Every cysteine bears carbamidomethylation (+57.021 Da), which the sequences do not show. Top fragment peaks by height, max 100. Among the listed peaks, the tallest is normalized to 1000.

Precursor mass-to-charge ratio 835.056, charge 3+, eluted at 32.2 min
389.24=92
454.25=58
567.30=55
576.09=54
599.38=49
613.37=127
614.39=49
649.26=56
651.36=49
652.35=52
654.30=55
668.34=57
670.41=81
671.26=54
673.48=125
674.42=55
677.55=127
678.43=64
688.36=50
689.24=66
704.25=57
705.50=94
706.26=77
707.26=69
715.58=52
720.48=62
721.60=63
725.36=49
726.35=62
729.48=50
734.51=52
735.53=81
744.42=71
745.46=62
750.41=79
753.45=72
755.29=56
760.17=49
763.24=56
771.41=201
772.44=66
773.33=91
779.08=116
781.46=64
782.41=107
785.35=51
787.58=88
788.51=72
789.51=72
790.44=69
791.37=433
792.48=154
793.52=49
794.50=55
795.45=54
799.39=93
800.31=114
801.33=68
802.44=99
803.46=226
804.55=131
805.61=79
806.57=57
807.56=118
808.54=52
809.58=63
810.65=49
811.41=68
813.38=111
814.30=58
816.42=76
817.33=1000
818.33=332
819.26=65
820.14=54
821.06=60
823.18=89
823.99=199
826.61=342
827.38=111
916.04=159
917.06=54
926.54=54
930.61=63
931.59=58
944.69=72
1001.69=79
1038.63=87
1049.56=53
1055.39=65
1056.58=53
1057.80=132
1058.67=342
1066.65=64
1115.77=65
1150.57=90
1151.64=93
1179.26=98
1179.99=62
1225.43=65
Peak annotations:
389.24: y3
613.37: b10^2+
651.36: b5
670.41: y17^3+
673.48: y6
674.42: y6 13C
677.55: b11^2+
787.58: b13^2+
802.44: y7
916.04: b15^2+
926.54: b7
930.61: y8
1055.39: b8
1056.58: b8 13C
1057.80: b18^2+
1150.57: y10
1179.26: b20^2+
1225.43: b10
Peptide call: DSEYRQFEGLQGYQEGNINQK
Posterior probability: 99%
Elemental formula: C107H159N31O39
Theoretical neutral mass: 2502.1411 Da
Bonds covered: 11 of 20
Precursor neutral mass: 2502.146 Da
Specificity: one end was not made by the enzyme
Order not fixed by the main ion series: D1-Y4, Q6-F7, G9-L10, G12-Y13, G16-I18, N19-Q20

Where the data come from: Recorded for this sample: run type: standard; material: synthetic tryptic peptide pool. Mass spectrometer Orbitrap Fusion ETD, fragmentation CID. Fragment masses are of low resolution, good to about 0.5 m/z. Source: synthetic peptides.